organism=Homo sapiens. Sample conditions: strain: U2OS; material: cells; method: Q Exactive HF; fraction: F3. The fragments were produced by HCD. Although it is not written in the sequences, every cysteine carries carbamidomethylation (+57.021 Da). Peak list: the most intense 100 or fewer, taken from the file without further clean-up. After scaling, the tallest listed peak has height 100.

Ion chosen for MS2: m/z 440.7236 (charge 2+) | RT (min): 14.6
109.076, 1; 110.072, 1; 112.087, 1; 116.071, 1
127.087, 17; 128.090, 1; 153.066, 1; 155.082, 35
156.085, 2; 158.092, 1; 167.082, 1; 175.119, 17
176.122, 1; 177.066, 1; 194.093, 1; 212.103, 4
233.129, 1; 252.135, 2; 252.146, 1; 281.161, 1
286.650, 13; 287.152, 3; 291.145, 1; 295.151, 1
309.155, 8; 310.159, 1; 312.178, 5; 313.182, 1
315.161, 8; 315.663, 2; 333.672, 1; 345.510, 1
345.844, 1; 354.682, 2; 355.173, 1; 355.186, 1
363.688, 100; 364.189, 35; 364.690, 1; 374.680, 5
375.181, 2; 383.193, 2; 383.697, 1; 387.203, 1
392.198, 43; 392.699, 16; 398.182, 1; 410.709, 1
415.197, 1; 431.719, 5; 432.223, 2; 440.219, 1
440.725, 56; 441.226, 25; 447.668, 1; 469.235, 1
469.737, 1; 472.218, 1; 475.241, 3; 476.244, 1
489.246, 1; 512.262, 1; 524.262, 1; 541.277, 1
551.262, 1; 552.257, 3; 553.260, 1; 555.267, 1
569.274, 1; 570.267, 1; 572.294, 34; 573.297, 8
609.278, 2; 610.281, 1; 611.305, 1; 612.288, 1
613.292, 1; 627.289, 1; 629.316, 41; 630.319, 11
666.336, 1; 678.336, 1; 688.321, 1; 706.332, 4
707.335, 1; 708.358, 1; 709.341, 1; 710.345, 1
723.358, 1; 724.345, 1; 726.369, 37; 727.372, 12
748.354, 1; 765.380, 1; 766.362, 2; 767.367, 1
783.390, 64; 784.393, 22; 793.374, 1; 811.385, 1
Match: PGPGPYHR (high)
Modified residues: none | Elemental formula: C40H57N13O10 | Theoretical neutral mass: 879.4351 Da | Backbone bonds with an ion: 7 of 7 | From protein: Serine/threonine-protein phosphatase 1 regulatory subunit 10 (PPP1R10, Q96QC0) | Position in protein: 698-705
Ion assignments:
  175.119 y1
  312.178 y2
  475.241 y3
  572.294 y4
  286.650 y4^2+
  629.316 y5
  315.161 y5^2+
  726.369 y6
  363.688 y6^2+
  783.390 y7
  392.198 y7^2+
  155.082 b2
  252.135 b3
  309.155 b4
  569.274 b6
  706.332 b7
  158.092 y1-NH3
  295.151 y2-NH3
  555.267 y4-NH3
  612.288 y5-NH3
  709.341 y6-NH3
  355.173 y6-NH3^2+
  766.362 y7-NH3
  291.145 b4-H2O
  551.262 b6-H2O
  688.321 b7-H2O
  127.087 a2
  281.161 a4
  541.277 a6
  678.336 a7
  431.719 prec-H2O^2+
  440.725 prec^2+
  212.103 internal GPG
  398.182 internal PYH
  415.197 internal PGPY
  552.257 internal PGPYH
  110.072 immonium H
  112.087 immonium R-NH3
  128.090 a2 M+1
  156.085 b2 M+1
  176.122 y1 M+1
  287.152 y4^2+ M+1
  310.159 b4 M+1
  313.182 y2 M+1
  315.663 y5^2+ M+1
  364.189 y6^2+ M+1
  364.690 y6^2+ M+2
  392.699 y7^2+ M+1
  432.223 prec-H2O^2+ M+1
  441.226 prec^2+ M+1
  476.244 y3 M+1
  553.260 internal PGPYH M+1
  573.297 y4 M+1
  613.292 y5-NH3 M+1
  630.319 y5 M+1
  707.335 b7 M+1
  710.345 y6-NH3 M+1
  727.372 y6 M+1
  767.367 y7-NH3 M+1
  784.393 y7 M+1